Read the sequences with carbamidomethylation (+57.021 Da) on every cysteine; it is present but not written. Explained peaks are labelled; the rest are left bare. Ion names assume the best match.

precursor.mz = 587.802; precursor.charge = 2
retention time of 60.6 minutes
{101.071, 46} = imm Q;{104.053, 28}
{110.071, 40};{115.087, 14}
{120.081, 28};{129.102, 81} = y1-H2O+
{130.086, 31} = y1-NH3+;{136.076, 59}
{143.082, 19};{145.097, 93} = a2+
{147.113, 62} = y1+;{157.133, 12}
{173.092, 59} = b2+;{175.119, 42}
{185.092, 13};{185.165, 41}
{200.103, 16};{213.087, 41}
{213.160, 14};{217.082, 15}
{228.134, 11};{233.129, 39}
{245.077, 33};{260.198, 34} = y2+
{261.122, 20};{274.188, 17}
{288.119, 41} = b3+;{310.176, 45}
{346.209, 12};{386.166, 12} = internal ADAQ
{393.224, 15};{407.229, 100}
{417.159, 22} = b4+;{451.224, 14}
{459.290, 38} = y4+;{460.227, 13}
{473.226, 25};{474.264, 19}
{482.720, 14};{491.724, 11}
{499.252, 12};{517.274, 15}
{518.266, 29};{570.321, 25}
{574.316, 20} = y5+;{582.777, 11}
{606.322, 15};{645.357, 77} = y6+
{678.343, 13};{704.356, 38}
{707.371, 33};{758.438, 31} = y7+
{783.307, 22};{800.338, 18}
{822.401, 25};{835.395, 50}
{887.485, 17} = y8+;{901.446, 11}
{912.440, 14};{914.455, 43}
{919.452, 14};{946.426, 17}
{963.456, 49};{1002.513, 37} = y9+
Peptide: TADEIADAQLK 99%
Mods: none
Molecular formula: C49H83N13O20
Calculated monoisotopic mass: 1173.5877 Da
Intensity explained: 36%
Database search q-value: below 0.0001
Observed mass: 1173.589 Da
Likely also present: AAIHDCDKAISMNPDTAQPYK [z=4] - b2+ 143.082, y2+ 310.176, b4+ 393.224, y3+ 407.229, y5+ 606.322, y6+ 707.371, b7+ 783.307, y7+ 822.401, y8+ 919.452

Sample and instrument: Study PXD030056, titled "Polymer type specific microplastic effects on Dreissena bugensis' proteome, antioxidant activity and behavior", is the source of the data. The material is from Dreissena rostriformis bugensis. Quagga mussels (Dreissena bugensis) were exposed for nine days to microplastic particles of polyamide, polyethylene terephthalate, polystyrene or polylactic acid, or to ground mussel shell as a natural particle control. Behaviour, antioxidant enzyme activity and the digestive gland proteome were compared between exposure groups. Sample conditions: material: digestive gland. Proteolysis was carried out with trypsin. Mass spectrometer used: Q Exactive HF-X.